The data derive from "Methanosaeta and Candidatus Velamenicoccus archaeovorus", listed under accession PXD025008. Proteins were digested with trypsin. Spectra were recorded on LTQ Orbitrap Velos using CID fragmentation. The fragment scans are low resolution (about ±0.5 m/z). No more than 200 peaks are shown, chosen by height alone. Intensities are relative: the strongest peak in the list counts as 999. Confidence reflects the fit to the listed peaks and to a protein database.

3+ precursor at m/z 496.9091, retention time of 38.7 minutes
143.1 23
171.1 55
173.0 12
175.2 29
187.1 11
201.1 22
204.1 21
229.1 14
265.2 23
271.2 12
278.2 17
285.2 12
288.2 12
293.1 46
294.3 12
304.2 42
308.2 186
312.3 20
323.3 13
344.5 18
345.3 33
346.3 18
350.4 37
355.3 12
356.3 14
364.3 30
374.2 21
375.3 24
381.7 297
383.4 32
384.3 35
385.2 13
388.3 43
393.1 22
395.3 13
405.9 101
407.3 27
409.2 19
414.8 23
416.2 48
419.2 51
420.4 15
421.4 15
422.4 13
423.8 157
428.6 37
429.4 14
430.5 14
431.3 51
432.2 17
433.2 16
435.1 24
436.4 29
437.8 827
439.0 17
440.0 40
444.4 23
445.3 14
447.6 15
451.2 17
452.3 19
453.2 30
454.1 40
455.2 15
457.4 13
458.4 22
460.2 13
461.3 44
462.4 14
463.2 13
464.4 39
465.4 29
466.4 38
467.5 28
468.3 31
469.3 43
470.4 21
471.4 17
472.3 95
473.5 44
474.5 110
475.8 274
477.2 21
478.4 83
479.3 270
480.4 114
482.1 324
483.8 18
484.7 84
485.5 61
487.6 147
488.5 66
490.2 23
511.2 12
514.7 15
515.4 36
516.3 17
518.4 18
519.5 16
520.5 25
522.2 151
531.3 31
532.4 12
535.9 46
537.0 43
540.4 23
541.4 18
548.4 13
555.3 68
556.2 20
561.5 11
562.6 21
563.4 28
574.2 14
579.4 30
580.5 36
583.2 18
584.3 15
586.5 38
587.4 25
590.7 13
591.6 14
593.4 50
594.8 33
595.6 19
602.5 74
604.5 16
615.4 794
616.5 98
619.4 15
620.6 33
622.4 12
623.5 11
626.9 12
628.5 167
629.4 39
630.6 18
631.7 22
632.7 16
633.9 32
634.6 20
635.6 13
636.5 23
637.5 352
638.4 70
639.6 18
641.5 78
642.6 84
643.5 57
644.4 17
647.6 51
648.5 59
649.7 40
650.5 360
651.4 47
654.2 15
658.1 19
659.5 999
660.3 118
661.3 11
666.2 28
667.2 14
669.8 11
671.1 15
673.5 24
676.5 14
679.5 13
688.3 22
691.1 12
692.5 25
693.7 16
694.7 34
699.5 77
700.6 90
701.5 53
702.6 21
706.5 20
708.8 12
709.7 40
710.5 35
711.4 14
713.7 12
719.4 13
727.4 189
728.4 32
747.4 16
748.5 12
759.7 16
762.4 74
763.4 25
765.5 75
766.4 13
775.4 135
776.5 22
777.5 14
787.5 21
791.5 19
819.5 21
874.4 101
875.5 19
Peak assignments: 175.2 (y1), 304.2 (y2), 419.2 (y3), 615.4 (y5), 308.2 (y5²⁺), 762.4 (y6), 381.7 (y6²⁺), 628.5 (b5), 727.4 (b6), 874.4 (b7), 437.8 (b7²⁺), 420.4 (y3 13C), 616.5 (y5 13C), 629.4 (b5 13C), 728.4 (b6 13C), 763.4 (y6 13C), 875.5 (b7 13C)
Best candidate: YHLDVVM(ox)PVDER
Chance of being right: 99%
PTMs: oxidation on M7 | Bonds covered: 6 of 11 | Order taken from the database: Y1-V5, P8-V9